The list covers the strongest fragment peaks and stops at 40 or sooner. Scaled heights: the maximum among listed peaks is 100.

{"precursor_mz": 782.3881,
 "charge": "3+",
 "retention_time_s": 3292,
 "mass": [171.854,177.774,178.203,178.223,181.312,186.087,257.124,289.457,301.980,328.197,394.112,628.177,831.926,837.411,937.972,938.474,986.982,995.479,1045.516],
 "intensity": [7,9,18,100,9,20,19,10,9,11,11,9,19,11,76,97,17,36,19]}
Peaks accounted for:
| m/z | ion |
|---|---|
| 938.474 | y17²⁺ 13C |
| 937.972 | y17²⁺ |
| 995.479 | y18²⁺ |
| 186.087 | b3 |
| 257.124 | b4 |
| 831.926 | y15²⁺ |
| 986.982 | y18-NH3²⁺ |
Candidate sequences:
1. GGAAVDPDSGLEHSAHVLEK[GG]GGK: 0.50
2. GGAAVDPDSGLEHSAHVLEKGGK[GG]: 0.10

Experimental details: Sample origin: Homo sapiens. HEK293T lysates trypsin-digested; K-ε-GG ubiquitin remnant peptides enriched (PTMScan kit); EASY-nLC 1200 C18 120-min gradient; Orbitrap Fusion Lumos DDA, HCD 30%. Sample conditions: strain: HEK293T; material: cells; extract: K-ε-GG ubiquitin remnant peptide enrichment. The enzyme used for digestion was trypsin. Spectra were acquired by HCD fragmentation; the instrument was Orbitrap Fusion Lumos.